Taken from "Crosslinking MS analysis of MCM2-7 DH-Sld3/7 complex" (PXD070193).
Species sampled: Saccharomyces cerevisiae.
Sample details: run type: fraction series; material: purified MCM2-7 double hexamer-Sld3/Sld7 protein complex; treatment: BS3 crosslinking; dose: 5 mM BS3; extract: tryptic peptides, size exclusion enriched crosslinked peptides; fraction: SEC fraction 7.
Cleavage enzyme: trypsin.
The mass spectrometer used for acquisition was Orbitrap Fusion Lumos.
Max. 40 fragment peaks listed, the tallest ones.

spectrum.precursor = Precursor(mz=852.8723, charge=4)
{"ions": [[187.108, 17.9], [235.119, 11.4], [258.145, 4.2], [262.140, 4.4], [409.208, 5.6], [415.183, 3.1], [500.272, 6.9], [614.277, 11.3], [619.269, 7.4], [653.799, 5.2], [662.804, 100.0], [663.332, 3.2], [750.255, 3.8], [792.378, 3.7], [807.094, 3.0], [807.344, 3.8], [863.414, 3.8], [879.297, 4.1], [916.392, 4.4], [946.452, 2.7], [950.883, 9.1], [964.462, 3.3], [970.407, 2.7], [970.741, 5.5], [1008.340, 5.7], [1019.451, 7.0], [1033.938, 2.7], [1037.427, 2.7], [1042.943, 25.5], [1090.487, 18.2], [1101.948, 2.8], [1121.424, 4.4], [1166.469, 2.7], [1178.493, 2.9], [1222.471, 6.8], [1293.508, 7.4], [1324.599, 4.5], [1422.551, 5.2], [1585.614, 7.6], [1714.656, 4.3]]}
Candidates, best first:
1. LAK(+58.01)EYEATLEEC(+57.02)C(+57.02)AKDDPHAC(+57.02)YSTVFDK (prob. 0.65)
Marked peaks:
ion	m/z
y2	262.140
y3	409.208
y8	1019.451
y9	1090.487
y10(2+)	614.277
y11	1324.599
y11(2+)	662.804
y17(2+)	1037.427
y18(2+)	1101.948
y19(2+)	1166.469
y24(3+)	970.407
b4	500.272
b5	663.332
b6	792.378
b7	863.414
b8	964.462
b17(2+)	1042.943
y11-H2O(2+)	653.799
b8-H2O	946.452
b17-H2O(2+)	1033.938
int. PH	235.119
int. AK(+58.01)	258.145
y24(3+) M+1	970.741